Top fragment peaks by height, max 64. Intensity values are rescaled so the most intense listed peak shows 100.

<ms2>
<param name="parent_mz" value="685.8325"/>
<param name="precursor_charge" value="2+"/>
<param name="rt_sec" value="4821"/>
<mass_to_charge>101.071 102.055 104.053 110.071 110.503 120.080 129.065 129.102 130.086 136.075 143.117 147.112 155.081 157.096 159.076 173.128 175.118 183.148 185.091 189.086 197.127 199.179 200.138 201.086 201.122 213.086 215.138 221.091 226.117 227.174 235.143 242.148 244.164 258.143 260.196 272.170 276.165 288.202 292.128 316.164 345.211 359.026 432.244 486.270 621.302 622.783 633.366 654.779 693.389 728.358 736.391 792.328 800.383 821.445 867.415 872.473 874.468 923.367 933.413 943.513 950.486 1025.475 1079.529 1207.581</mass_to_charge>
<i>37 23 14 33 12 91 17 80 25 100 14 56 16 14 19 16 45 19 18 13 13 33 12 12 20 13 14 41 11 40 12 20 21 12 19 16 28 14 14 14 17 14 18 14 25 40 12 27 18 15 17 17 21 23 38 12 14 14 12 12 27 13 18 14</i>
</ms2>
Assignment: YGAEEQYLEIR, probability 99%
Mods: none
Chemical formula: C61H91N15O21
Calculated mass: 1369.6514 Da
Matched intensity: 25%
Bond coverage: 8 of 10
Precursor neutral mass: 1369.650 Da
Residues the ladder does not order: Y7-E9
Labelled peaks: 136.075 -> Y immonium, 175.118 -> y(1), 221.091 -> b(2), 101.071 -> Q immonium, 950.486 -> y(7), 102.055 -> E immonium, 821.445 -> y(6), 693.389 -> y(5), 1079.529 -> y(8), 292.128 -> b(3), 1207.581 -> y(10), 288.202 -> y(2)

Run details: This one is from Sparus aurata. Digested with trypsin. Data acquired on Q Exactive.